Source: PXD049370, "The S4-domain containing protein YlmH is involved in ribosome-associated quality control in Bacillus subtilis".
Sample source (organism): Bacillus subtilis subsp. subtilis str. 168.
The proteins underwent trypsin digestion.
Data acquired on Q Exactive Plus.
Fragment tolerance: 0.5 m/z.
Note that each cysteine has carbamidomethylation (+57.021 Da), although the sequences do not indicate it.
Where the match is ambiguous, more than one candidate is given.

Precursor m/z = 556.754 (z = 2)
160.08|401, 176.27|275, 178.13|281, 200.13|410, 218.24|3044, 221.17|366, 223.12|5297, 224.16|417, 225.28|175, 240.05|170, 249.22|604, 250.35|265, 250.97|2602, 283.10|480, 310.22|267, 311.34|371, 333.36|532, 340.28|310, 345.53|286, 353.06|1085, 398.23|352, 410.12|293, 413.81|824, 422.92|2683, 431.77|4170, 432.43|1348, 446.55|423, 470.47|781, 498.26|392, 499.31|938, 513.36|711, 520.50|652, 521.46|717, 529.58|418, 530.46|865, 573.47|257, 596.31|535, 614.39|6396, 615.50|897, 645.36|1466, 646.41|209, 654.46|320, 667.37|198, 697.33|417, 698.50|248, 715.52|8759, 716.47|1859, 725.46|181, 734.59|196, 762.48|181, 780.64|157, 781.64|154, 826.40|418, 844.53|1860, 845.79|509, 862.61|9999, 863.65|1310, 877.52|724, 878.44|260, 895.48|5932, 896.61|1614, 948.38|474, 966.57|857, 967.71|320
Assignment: SYFTGSHDAK
Posterior probability: 0.99
PTMs: none
Theoretical neutral mass: 1111.4934 Da
Explained intensity: 79%
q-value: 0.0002
From protein: UvrABC system protein C (uvrC, P14951)
Position in protein: 43-52
Annotated peaks: [(218.24, "y2+"), (223.12, "a2+"), (250.97, "b2+"), (333.36, "y3+"), (398.23, "b3+"), (422.92, "y8-H2O++"), (431.77, "y8++"), (470.47, "y4+"), (499.31, "b4+"), (513.36, "y9++"), (596.31, "y6-H2O+"), (614.39, "y6+"), (615.50, "y6+ iso1"), (715.52, "y7+"), (716.47, "y7+ iso1"), (762.48, "b7-H2O+"), (844.53, "y8-H2O+"), (862.61, "y8+"), (863.65, "y8+ iso1"), (877.52, "b8-H2O+"), (878.44, "b8-H2O+ iso1"), (895.48, "b8+"), (896.61, "b8+ iso1"), (948.38, "b9-H2O+"), (966.57, "b9+"), (967.71, "b9+ iso1")]